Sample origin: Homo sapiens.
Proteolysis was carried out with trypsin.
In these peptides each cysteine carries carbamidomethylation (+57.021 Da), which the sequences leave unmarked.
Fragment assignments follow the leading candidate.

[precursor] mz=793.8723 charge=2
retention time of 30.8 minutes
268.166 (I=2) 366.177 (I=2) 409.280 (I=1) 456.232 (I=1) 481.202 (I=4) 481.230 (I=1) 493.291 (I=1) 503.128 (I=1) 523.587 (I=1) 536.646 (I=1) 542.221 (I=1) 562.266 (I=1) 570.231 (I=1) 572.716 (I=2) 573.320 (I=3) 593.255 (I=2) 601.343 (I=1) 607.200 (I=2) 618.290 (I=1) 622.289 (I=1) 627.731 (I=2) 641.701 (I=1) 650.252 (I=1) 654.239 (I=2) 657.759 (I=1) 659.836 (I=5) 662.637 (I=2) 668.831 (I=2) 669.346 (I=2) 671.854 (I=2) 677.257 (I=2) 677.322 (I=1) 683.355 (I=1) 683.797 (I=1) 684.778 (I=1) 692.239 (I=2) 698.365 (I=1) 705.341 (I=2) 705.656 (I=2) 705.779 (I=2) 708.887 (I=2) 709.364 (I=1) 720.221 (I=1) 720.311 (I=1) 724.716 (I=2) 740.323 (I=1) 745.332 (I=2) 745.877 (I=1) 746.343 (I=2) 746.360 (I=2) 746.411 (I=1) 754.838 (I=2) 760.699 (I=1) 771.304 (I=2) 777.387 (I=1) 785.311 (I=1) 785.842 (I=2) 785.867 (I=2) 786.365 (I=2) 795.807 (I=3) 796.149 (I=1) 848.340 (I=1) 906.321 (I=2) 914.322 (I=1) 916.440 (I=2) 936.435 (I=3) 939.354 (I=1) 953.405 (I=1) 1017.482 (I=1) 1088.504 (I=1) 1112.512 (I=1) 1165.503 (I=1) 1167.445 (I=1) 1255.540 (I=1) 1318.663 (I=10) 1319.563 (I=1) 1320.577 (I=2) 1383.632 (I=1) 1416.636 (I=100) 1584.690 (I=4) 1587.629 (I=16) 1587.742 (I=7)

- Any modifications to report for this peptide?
  Yes. Modification entry: phosphorylation on S10.

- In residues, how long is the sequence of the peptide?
  It contains 15 residues.

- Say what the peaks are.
  y5 (573.320), y6 +S(+79.97) (740.323), y8 +PV (936.435), y10 +ND (1165.503), y12 +PG (1319.563), y13 +P (1416.636), b3 +AVP (268.166), y13-H3PO4 (1318.663), y13-H3PO4^2 (659.836), y14-H3PO4^2 (709.364), b10-H3PO4 (916.440), internal PPGN (366.177), internal PPGND (481.202)

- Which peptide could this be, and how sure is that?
  AVPPGNDPVS(+79.97)PAMVR [99%]